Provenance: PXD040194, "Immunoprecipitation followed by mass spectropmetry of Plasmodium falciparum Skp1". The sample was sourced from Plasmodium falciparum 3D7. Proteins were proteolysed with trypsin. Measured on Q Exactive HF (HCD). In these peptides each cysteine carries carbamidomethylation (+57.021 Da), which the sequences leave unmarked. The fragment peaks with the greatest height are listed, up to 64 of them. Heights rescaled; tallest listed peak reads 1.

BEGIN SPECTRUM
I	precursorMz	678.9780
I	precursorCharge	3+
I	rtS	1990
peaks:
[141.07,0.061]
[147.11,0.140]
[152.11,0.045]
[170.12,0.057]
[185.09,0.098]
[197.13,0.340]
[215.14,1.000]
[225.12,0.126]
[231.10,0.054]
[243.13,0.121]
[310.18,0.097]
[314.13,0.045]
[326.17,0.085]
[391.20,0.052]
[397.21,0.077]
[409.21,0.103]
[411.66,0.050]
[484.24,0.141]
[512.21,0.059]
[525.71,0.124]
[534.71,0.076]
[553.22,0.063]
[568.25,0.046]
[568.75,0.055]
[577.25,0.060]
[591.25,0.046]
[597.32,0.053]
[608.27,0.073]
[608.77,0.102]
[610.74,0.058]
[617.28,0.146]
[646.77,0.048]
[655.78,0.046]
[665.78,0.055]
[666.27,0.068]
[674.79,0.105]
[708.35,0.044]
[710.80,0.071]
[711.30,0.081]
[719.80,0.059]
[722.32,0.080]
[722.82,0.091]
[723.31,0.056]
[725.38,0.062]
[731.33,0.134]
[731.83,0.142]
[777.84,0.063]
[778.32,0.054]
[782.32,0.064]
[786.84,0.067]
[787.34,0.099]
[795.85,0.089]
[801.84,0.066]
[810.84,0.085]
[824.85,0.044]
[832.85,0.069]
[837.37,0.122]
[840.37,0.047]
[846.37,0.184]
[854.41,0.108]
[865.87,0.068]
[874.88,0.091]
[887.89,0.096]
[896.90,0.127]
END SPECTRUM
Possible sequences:
1. ELTTEIDNNIEQISSYK plus a calcium ion in place of two protons (+37.947 Da), site not determined (high)
What each peak is:
| m/z | ion |
|---|---|
| 147.11 | y1+ |
| 215.14 | a2+ |
| 225.12 | b2-H2O+ |
| 231.10 | int. TE |
| 243.13 | b2+ |
| 310.18 | y2+ |
| 326.17 | b3-H2O+ |
| 397.21 | y3+ |
| 484.24 | y4+ |
| 597.32 | y5+ |
| 665.78 | y11-H2O++ |
| 666.27 | y11-NH3++ |
| 674.79 | y11++ |
| 708.35 | y6-NH3+ |
| 722.32 | y12-H2O++ |
| 722.82 | y12-NH3++ |
| 725.38 | y6+ |
| 731.33 | y12++ |
| 731.83 | y12++ isotope |
| 786.84 | y13-H2O++ |
| 787.34 | y13-NH3++ |
| 795.85 | y13++ |
| 837.37 | y14-H2O++ |
| 846.37 | y14++ |
| 887.89 | y15-H2O++ |
| 896.90 | y15++ |